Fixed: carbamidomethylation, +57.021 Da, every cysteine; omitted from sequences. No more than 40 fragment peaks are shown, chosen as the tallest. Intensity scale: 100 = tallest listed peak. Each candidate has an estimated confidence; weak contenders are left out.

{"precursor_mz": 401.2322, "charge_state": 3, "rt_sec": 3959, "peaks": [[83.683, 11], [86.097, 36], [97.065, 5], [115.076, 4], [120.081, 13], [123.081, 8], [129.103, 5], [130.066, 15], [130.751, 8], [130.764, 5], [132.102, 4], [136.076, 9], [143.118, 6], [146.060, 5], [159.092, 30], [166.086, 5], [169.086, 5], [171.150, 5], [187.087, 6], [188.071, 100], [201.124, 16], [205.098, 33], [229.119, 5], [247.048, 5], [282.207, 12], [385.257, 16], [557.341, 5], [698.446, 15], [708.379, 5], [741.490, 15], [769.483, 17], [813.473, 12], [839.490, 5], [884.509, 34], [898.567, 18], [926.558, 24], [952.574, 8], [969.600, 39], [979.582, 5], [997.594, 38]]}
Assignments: 969.60 a8 | 997.59 b8 | 86.10 immonium L/I | 205.10 y1 | 159.09 immonium W | 926.56 b7 | 898.57 a7 | 698.45 b5 | 813.47 b6 | 187.09 y1-H2O | 979.58 b8-H2O
Call: RKKWVDLAW
Conf.: 99%
Other contenders: none in contention
Elemental formula: C58H88N16O12; Mass error: -1.7 ppm; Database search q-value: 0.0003; Residues whose order the peaks leave open: R1-V5

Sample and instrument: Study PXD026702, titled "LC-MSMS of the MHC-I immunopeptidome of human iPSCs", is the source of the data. The sample originates from Homo sapiens. Was there a digestion step? No, the peptides were measured without protease treatment. MS instrument: Q Exactive HF.